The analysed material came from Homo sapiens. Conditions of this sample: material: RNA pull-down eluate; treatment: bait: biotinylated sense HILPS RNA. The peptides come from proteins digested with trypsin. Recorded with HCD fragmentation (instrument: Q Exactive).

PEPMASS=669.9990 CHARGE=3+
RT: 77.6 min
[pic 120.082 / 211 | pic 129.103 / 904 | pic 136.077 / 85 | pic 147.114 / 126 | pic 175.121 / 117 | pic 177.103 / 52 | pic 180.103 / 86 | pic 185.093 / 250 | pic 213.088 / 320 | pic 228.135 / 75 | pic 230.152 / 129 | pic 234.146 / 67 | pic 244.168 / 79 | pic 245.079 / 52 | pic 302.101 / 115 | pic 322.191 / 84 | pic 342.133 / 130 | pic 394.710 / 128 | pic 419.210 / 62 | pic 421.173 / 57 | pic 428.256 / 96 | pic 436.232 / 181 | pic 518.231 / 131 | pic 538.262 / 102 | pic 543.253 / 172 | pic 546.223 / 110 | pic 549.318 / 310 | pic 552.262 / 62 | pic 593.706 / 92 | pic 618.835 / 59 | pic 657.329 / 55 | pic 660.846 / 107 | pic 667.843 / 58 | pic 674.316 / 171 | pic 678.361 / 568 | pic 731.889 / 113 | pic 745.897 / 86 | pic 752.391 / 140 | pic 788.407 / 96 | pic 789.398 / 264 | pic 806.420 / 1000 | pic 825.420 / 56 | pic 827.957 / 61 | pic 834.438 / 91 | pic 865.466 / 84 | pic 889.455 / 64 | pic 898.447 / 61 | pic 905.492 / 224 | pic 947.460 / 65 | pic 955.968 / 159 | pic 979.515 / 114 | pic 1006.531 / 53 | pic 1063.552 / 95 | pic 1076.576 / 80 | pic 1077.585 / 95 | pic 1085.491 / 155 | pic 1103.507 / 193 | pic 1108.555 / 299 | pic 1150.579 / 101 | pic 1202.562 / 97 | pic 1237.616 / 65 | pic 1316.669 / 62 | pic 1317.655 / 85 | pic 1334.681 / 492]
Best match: PDEGFKPSSGTVQELNFR [very strong, 99%]
Modifications: none | Chemical formula: C88H134N24O30 | Bonds covered: 16 of 17 | Neutral mass: 2006.975 Da
Assignments: imm. F (120.08) | y1 (175.12) | a2 (185.09) | b2 (213.09) | int VQ (228.14) | int DE (245.08) | int DEG (302.10) | y2 (322.19) | b3 (342.13) | y6-H2O++ (394.71) | y3-NH3 (419.21) | y3 (436.23) | a5 (518.23) | b11-H2O++ (543.25) | b5 (546.22) | y4 (549.32) | b11++ (552.26) | y12++ (667.84) | b6 (674.32) | y5 (678.36) | y13++ (731.89) | y6-H2O (788.41) | y6-NH3 (789.40) | y6 (806.42) | y15-NH3++ (825.42) | y16-H2O++ (889.46) | y16++ (898.45) | y7 (905.49) | y17-NH3++ (947.46) | y17++ (955.97) | y8 (1006.53) | y9 (1063.55) | b11-H2O (1085.49) | b11 (1103.51) | y10 (1150.58) | b12 (1202.56) | y11 (1237.62) | y12-H2O (1316.67) | y12-NH3 (1317.66) | y12 (1334.68)